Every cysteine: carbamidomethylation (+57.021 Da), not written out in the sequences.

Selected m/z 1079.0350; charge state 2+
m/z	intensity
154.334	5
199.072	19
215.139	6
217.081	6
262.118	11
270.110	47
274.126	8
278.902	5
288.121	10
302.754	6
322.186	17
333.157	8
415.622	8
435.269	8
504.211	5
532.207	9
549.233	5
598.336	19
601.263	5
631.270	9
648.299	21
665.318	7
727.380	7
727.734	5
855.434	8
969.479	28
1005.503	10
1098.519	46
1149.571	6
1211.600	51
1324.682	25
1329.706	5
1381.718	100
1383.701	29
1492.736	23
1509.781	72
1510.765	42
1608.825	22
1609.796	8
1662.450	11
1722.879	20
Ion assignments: y2 +FR = 322.186 | y3 +I = 435.269 | y4 +Y = 598.336 | y5 +E = 727.380 | y6 +Q = 855.434 | y7 +N = 969.479 | y8 +E = 1098.519 | y9 +I = 1211.600 | y10 +L = 1324.682 | y11 +G = 1381.718 | y12 +Q = 1509.781 | y13 +V = 1608.825 | y14 +N = 1722.879 | b2 +DT = 217.081 | b3 +A = 288.121 | b5 +FN = 549.233 | b6 +V = 648.299 | y12-NH3 = 1492.736 | b2-H2O = 199.072 | b3-H2O = 270.110 | b5-NH3 = 532.207 | b6-NH3 = 631.270 | int. FN = 262.118 | int. AFN = 333.157
Call: DTAFNVQGLIENQEYIFR
Match confidence: 99%
PTMs: none
Theoretical neutral mass: 2156.0538 Da
Error: +0.7 ppm
Intensity explained: 78%
Backbone bonds with an ion: 15 of 17
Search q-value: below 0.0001
Order not fixed by the main ion series: D1-T2, F17-R18

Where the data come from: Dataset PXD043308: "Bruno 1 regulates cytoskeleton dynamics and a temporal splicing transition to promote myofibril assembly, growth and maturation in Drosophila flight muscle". Sample organism: Drosophila melanogaster. Sample details: material: flight muscle. Enzymatic digestion was performed using trypsin. MS instrument: Q Exactive HF | fragmentation: HCD.